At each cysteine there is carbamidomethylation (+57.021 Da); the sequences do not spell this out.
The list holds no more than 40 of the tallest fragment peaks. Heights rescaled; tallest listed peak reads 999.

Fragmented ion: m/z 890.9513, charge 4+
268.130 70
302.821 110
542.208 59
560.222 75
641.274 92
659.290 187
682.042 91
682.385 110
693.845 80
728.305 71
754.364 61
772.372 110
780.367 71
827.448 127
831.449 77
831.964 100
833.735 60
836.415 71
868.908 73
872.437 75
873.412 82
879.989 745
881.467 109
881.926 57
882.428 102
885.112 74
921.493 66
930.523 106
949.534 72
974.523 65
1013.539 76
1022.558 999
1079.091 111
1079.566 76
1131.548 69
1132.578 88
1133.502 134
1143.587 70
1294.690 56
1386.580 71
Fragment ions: y16++ = 879.99, y17++ +T = 930.52, y19++ +PS = 1022.56, y19+++ = 682.04, y20++ +I = 1079.09, b5 = 560.22, b6 +V = 659.29, b7 +I = 772.37, y19-H2O++ = 1013.54, b5-H2O = 542.21, b6-H2O = 641.27, b7-H2O = 754.36, b13-H2O = 1386.58
Rank 1: VEDDTVICNSPSSIPSTPPGQDHVDVSIQLLLK
Confidence: probable
PTMs: only the fixed ones
Formula: C153H250N40O55S
Calculated monoisotopic mass: 3559.7716 Da
Precursor error: +1.3 ppm
Matched intensity: 56%
Bonds covered: 7 of 32
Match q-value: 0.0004
Residues whose order the peaks leave open: V1-T5, C8-S13, P15-S16, P18-K33

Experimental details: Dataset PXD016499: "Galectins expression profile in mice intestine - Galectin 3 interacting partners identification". The sample was prepared from Mus musculus. Recorded for this sample: strain: C57BL/6; material: jejunum enterocytes. The proteins underwent trypsin digestion. Fragmentation mode: HCD.